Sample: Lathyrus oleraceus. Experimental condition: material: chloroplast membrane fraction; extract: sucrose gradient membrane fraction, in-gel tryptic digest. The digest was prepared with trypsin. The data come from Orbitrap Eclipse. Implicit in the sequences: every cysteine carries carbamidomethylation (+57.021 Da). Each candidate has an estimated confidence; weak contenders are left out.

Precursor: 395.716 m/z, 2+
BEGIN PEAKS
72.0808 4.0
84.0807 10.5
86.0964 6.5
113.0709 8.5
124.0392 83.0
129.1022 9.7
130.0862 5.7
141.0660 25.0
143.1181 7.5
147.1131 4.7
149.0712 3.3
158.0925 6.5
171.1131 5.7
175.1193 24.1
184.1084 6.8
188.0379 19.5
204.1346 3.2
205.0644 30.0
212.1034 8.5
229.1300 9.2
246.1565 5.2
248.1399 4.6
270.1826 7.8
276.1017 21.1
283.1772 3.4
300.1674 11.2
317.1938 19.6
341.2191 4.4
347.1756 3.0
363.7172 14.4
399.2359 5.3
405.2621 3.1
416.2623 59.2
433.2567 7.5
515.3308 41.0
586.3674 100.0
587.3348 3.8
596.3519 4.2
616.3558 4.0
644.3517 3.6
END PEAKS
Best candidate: GM[+15.9949]AVVAAR
Posterior probability: 0.99
Modified residues: oxidation on M2; Molecular formula: C32H59N11O10S; Calculated monoisotopic mass: 789.4167 Da; Protein match: Protein root UVB sensitive 2 (KIW84_032055, A0A9D5B1Q2); Species: Pisum sativum; Observed mass: 789.417 Da; Residues the ladder does not order: G1-M2
Ion assignments:
m/z 72.0808: V immonium
m/z 141.0660: b2-CH4SO
m/z 143.1181: int(AV-CO)
m/z 158.0925: y1-NH3
m/z 171.1131: int(AV)
m/z 175.1193: y1
m/z 205.0644: b2
m/z 212.1034: b3-CH4SO
m/z 229.1300: y2-NH3
m/z 246.1565: y2
m/z 270.1826: int(AVV)
m/z 276.1017: b3
m/z 300.1674: y3-NH3
m/z 317.1938: y3
m/z 341.2191: int(AVVA)
m/z 363.7172: parent-CH4SO^2+
m/z 399.2359: y4-NH3
m/z 416.2623: y4
m/z 515.3308: y5
m/z 586.3674: y6